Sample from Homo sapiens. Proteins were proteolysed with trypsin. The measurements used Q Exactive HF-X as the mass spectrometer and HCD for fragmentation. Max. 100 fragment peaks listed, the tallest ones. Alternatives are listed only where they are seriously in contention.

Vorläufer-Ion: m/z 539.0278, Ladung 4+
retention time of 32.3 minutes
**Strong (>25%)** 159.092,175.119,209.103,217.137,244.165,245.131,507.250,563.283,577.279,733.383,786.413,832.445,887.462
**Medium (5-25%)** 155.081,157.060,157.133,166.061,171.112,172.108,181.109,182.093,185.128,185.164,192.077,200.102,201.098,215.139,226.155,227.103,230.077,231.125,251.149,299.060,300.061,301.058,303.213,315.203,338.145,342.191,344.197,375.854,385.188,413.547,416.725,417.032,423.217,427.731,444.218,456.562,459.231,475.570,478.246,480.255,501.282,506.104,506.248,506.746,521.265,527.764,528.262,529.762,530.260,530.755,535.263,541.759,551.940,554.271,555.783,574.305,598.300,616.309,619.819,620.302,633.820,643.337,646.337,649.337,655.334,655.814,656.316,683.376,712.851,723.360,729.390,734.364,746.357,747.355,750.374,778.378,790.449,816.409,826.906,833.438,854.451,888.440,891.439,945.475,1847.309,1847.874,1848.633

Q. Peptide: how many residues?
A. Peptide length = 19 residues.

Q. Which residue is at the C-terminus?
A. K = lysine.

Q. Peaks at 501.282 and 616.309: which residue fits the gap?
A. Observed 115.027, residue mass 115.027, matched to aspartate (D).

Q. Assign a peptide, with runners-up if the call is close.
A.
1. AHELKEHNGHITGIDWAPK (high, 99%)

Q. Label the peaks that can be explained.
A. 159.09 = immonium W | 181.11 = a2 | 209.10 = b2 | 226.16 = y2-H2O | 244.17 = y2 | 315.20 = y3 | 338.15 = b3 | 385.19 = b10³⁺ | 423.22 = b7²⁺ | 456.56 = b12³⁺ | 475.57 = b13³⁺ | 501.28 = y4 | 521.27 = y18⁴⁺ | 577.28 = b10²⁺ | 598.30 = y5-H2O | 616.31 = y5 | 633.82 = b11²⁺ | 712.85 = b13²⁺ | 723.36 = y13²⁺ | 729.39 = y6 | 786.41 = y7 | 826.91 = b15²⁺ | 887.46 = y8